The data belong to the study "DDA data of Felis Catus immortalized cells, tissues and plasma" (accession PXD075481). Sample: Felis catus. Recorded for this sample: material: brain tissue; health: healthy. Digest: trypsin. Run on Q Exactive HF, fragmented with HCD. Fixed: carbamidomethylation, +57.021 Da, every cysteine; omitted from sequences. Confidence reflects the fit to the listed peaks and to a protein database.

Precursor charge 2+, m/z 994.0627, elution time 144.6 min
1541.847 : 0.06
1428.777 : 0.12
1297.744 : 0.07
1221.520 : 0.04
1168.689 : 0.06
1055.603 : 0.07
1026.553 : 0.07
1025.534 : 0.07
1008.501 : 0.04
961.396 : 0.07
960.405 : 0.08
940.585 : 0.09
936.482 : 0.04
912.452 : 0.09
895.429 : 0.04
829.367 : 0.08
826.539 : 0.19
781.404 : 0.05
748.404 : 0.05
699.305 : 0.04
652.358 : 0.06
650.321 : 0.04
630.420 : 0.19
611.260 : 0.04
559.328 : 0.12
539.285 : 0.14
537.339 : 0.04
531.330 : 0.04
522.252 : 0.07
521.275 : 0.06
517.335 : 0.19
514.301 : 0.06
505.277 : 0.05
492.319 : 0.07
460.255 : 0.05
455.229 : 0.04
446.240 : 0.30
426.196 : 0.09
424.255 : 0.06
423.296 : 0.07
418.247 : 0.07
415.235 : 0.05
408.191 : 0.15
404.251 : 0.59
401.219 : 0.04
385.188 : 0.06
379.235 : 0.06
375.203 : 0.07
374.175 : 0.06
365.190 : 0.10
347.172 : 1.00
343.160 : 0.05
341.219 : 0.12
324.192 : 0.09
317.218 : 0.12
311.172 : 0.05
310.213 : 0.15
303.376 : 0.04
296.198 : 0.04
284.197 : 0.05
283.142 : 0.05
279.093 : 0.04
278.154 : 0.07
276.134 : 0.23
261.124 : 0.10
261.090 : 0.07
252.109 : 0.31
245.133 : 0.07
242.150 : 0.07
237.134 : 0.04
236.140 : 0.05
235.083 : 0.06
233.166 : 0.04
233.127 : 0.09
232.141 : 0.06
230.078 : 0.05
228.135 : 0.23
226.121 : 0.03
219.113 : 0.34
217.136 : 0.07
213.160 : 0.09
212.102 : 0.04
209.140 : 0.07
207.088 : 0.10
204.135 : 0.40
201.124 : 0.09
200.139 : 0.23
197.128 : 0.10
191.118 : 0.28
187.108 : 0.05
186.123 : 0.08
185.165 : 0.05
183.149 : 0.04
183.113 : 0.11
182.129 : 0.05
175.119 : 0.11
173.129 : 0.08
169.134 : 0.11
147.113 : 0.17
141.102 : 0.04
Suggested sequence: AFQVLMELDNPVLISLGK - 99%
PTMs: none
Elemental formula: C91H151N21O26S
Monoisotopic mass: 1986.0860 Da
Precursor error: +12.5 ppm
Bond coverage: 15 of 17
Protein: Phospholysine phosphohistidine inorganic pyrophosphate phosphatase (LHPP, A0ABI7WQA4)
Location: 138-155
Organism: Felis catus
Assigned peaks:
| m/z | ion |
|---|---|
| 147.11 | y1 |
| 169.13 | PV-28 internal |
| 173.13 | IS-28 internal |
| 183.11 | IS-18 internal |
| 185.17 | VL-28 internal |
| 186.12 | y2-18 |
| 187.11 | y2-17 |
| 191.12 | a2 |
| 197.13 | PV internal |
| 200.14 | QV-28 internal |
| 201.12 | IS internal |
| 204.14 | y2 |
| 212.10 | NP internal |
| 213.16 | VL internal |
| 217.14 | LM-28 internal |
| 219.11 | b2 |
| 228.14 | QV internal |
| 230.08 | DN internal |
| 245.13 | LM internal |
| 261.09 | ME internal |
| 276.13 | FQ internal |
| 310.21 | PVL internal |
| 311.17 | NPV internal |
| 317.22 | y3 |
| 341.22 | QVL internal |
| 343.16 | LDN internal |
| 347.17 | b3 |
| 374.18 | LME internal |
| 375.20 | FQV internal |
| 404.25 | y4 |
| 418.25 | a4 |
| 423.30 | PVLI internal |
| 424.26 | NPVL internal |
| 426.20 | DNPV internal |
| 446.24 | b4 |
| 517.34 | y5 |
| 531.33 | a5 |
| 559.33 | b5 |
| 630.42 | y6 |
| 826.54 | y8 |
| 940.59 | y9 |
| 1055.60 | y10 |
| 1168.69 | y11 |
| 1297.74 | y12 |
| 1428.78 | y13 |